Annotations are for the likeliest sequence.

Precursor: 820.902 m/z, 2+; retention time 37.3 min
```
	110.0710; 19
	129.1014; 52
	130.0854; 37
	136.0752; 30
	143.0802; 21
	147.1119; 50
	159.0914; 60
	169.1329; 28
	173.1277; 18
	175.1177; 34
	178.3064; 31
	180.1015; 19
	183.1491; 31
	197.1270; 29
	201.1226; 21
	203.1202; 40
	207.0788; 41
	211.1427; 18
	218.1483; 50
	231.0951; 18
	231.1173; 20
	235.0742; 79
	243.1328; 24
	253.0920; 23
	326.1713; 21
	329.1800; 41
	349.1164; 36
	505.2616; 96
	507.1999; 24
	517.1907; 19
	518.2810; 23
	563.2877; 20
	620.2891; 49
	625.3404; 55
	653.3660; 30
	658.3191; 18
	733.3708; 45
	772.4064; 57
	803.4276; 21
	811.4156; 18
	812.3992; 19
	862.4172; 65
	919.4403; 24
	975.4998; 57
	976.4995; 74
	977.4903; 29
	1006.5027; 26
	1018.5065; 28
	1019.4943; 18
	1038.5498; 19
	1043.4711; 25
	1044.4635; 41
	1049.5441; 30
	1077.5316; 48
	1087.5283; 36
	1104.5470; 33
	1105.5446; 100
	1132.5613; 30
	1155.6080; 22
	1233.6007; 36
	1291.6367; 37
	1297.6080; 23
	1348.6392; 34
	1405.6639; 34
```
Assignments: 175.1177 (y1); 625.3404 (y5); 772.4064 (y6); 919.4403 (y7); 1297.6080 (y10); 231.1173 (b2); 1018.5065 (y8-CH4SO); 1233.6007 (y10-CH4SO); 203.1202 (a2); 812.3992 (p-NH3^2); 136.0752 (immonium Y)
Best hit: MVLTNYM[Oxidation]FPQQPR (fairly confident, 90%)
Modifications: oxidation on M7; Chemical formula: C73H113N19O20S2; Calculated monoisotopic mass: 1639.7851 Da; Backbone bonds with an ion: 6 of 12; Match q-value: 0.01; Neutral mass: 1639.789 Da

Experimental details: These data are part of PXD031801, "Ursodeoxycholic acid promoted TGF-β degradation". The sample was sourced from Mus musculus. The digestion used trypsin. Measured on Orbitrap Fusion Lumos (HCD).